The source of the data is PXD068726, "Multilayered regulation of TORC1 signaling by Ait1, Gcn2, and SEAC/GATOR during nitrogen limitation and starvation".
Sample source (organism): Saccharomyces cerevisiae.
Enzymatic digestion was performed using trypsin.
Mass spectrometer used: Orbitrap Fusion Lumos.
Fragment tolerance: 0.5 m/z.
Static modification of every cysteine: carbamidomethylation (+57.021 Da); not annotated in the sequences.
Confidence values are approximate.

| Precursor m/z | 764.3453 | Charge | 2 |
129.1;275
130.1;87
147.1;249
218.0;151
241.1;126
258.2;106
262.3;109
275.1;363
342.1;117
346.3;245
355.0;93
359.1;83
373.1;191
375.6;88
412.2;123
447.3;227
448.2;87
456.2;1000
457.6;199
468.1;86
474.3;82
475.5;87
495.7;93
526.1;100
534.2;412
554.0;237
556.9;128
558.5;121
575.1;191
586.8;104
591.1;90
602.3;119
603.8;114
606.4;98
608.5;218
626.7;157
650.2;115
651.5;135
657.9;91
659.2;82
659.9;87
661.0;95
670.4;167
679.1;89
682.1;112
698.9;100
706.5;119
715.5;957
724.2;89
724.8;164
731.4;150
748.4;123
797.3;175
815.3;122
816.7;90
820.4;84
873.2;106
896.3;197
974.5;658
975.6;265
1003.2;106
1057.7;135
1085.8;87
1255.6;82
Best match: TRDT[Phospho]PEDVSTAGAK [0.90]; or T[Phospho]RDTPEDVSTAGAK [0.05]
Same sequence; the site is what is uncertain.
Calculated mass: 1526.6614 Da
Precursor error: +9.6 ppm
Intensity explained: 56%
Bond coverage: 10 of 13
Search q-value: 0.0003
Protein: Uncharacterized protein YIL002W-A (YIL002W-A, Q3E7Z5)
Observed mass: 1526.676 Da
Stretches of unproven order: T1-R2, P5-E6, D7-V8
Assignments (first sequence): {"147.1": "y1", "218.0": "y2", "275.1": "y3", "346.3": "y4", "447.3": "y5", "534.2": "y6", "748.4": "y8", "974.5": "y10", "258.2": "b2", "373.1": "b3", "554.0": "b4", "129.1": "y1-H2O", "241.1": "b2-NH3", "355.0": "b3-H2O", "456.2": "b4-H3PO4", "797.3": "b7-H3PO4", "896.3": "b8-H3PO4", "526.1": "a4", "715.5": "precursor-H3PO4²⁺", "448.2": "y5+i", "975.6": "y10+i"}